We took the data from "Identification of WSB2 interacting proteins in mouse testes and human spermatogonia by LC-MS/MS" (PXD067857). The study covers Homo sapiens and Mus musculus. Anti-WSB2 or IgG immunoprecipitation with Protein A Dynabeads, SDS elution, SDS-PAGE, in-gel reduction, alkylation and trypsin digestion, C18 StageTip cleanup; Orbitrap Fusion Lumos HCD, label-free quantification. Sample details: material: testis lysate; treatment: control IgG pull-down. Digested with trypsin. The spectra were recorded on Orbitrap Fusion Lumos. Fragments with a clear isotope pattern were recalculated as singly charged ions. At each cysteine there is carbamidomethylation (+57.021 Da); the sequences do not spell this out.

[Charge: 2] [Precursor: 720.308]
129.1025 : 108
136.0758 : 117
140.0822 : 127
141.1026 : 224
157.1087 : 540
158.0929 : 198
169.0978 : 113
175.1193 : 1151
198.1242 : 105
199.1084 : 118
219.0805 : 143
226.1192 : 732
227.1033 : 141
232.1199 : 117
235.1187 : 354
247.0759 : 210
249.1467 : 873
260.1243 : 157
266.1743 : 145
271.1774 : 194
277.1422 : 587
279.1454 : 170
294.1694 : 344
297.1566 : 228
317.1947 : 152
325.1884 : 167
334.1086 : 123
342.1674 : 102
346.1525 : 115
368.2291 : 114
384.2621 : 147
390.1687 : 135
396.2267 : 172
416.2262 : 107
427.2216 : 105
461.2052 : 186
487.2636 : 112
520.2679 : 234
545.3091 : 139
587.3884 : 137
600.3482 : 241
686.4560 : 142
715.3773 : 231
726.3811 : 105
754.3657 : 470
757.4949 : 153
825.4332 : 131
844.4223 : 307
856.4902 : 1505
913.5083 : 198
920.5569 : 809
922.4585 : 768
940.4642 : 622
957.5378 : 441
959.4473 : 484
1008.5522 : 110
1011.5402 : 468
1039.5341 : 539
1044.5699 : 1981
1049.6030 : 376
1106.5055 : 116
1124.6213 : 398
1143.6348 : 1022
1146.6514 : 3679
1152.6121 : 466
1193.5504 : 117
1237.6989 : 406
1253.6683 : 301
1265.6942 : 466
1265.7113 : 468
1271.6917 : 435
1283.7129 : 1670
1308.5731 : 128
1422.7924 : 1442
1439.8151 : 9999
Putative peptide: MDSFDEDLARPSG
Assignment confidence: 90%
PTMs: none | Calculated monoisotopic mass: 1438.6035 Da | Share of listed intensity explained: 6% | Bond coverage: 10 of 12 | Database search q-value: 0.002 | Order not fixed by the main ion series: P11-G13
Peak labels: 219.0805 is a2; 247.0759 is b2; 260.1243 is y3; 334.1086 is b3; 416.2262 is y4; 487.2636 is y5; 600.3482 is y6; 715.3773 is y7; 844.4223 is y8; 959.4473 is y9; 1106.5055 is y10; 1193.5504 is y11; 1308.5731 is y12